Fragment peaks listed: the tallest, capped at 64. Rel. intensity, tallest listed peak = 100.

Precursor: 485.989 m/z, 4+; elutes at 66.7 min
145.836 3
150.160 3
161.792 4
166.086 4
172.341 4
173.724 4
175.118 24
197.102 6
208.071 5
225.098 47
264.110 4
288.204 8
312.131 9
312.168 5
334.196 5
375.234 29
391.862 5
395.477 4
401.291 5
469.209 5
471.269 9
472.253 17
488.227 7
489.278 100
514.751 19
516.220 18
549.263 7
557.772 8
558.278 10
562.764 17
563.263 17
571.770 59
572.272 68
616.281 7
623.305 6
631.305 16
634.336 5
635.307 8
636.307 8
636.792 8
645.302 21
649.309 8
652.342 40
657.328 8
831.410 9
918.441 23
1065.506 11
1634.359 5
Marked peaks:
489.278  y_4
572.272  b_10++ 13C
571.770  b_10++
225.098  b_2
652.342  y_5
375.234  y_3
175.118  y_1
918.441  y_15-H2O++
645.302  b_11++
514.751  b_9++
516.220  b_5
472.253  y_4-NH3
563.263  b_10-NH3++
562.764  b_10-H2O++
312.131  b_3
471.269  y_4-H2O
636.307  b_11-H2O++
635.307  y_5-NH3
288.204  y_2
636.792  b_11-NH3++
488.227  a_5
197.102  a_2
634.336  y_5-H2O
Ranking: {"SHSGFLDRQNFYNSLR": 0.99}
Theoretical neutral mass: 1939.9289 Da | Intensity explained: 79% | Order taken from the database: S1-H2, G4-F5, L6-Q9

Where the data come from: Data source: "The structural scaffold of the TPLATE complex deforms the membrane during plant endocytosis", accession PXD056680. Sample organism: Arabidopsis thaliana. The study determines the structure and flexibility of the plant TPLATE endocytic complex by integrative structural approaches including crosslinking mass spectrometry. Peptides were produced with trypsin as the protease.